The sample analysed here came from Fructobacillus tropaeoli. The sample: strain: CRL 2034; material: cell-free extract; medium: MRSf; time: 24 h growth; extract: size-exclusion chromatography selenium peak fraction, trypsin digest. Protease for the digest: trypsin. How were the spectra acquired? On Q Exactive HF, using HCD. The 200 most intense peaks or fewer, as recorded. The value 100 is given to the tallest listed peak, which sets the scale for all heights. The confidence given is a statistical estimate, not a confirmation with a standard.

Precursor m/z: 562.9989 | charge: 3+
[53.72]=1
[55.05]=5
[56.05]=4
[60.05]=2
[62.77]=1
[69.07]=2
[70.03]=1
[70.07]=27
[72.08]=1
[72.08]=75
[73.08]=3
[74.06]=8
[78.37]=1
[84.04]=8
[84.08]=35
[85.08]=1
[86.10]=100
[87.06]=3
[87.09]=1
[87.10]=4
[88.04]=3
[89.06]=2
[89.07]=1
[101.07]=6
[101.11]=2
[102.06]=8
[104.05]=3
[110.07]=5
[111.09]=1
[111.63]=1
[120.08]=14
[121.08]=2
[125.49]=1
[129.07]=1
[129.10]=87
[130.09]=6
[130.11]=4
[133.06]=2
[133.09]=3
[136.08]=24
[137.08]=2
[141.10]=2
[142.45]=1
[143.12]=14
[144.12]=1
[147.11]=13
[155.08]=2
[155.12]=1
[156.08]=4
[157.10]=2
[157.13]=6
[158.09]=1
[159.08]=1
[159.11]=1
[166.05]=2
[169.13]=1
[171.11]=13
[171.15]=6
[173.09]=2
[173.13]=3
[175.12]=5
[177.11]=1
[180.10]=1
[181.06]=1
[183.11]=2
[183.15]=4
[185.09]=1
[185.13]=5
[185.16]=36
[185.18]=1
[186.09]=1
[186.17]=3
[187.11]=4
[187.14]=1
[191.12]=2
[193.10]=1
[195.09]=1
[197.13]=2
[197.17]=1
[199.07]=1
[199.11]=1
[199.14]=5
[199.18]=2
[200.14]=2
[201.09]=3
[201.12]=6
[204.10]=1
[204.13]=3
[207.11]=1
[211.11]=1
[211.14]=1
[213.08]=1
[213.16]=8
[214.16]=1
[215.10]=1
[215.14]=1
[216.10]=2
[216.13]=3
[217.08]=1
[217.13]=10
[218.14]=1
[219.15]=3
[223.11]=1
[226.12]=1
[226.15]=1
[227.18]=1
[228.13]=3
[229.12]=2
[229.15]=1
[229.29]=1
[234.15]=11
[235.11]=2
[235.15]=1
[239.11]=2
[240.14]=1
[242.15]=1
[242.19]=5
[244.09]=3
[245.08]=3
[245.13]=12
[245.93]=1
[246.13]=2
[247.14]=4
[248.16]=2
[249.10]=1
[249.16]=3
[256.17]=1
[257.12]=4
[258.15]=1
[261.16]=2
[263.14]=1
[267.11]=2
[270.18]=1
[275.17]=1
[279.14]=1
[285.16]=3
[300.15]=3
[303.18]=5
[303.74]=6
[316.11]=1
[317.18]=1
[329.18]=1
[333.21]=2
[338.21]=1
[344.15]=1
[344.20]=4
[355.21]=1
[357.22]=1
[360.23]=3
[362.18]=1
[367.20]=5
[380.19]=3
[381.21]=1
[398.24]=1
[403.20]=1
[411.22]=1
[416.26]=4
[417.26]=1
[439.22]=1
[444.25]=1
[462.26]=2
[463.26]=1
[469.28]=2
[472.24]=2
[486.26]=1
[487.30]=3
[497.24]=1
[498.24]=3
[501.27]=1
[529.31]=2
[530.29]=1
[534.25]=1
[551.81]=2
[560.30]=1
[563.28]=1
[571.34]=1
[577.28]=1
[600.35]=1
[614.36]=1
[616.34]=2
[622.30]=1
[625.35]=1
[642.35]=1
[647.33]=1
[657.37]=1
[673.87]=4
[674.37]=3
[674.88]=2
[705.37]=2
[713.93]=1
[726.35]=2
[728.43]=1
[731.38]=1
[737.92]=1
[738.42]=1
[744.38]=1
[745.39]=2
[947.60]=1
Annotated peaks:
86.10	imm. L/I
129.10	y1-H2O+
72.08	imm. V
185.16	a2+
84.08	imm. K-NH3
70.07	imm. P
120.08	imm. F
147.11	y1+
245.13	internal PF
234.15	y2+
217.13	internal PF-CO
213.16	b2+
74.06	y1++
84.04	imm. E-H2O
102.06	imm. E
130.09	y1-NH3+
101.07	imm. Q
201.12	internal EV-CO
242.19	internal IK
344.20	internal PFV
673.87	y12++
130.11	y1-H2O+ iso1
87.10	imm. L/I iso1
247.14	internal FV
187.11	internal VS
186.17	a2+ iso1
73.08	imm. V iso1
88.04	imm. D
674.37	y12++ iso1
219.15	internal FV-CO
216.13	y2-H2O+
245.08	internal DE
228.13	internal VQ
285.16	internal VQG
333.21	y3+
705.37	y6+
60.05	imm. S
200.14	internal VQ-CO
246.13	internal PF iso1
229.12	internal EV
462.26	y4+
101.11	imm. K
121.08	imm. F iso1
472.24	internal KDEV
551.81	y10++
616.34	y11-H2O++
577.28	y5+
738.42	y13++ iso1
217.08	internal DE-CO
737.92	y13++
226.15	internal KP
85.08	imm. K-NH3 iso1
211.14	b4-NH3++
158.09	internal QG-CO
235.15	y2+ iso1
444.25	y4-H2O+
211.11	internal EV-H2O
625.35	y11++
186.09	internal QG
159.11	internal VS-CO
398.24	b7-NH3++
218.14	internal PF-CO iso1
Rank 1: VIKPFVQGIKDEVSK
Confidence: secure, 99%
Not ruled out: none in contention
Molecular formula: C78H131N19O22; Calculated monoisotopic mass: 1685.9716 Da; Mass error: +1.9 ppm; Matched intensity: 66%; Cleavages seen: 10 of 14; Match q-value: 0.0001; Measured neutral mass: 1685.975 Da
Apparently also in the isolation window: VAEVDIMYGK [z=2] - b2+ 171.11, y2+ 204.13, b3+ 300.15, y3+ 367.20, y4+ 498.24, y6+ 726.35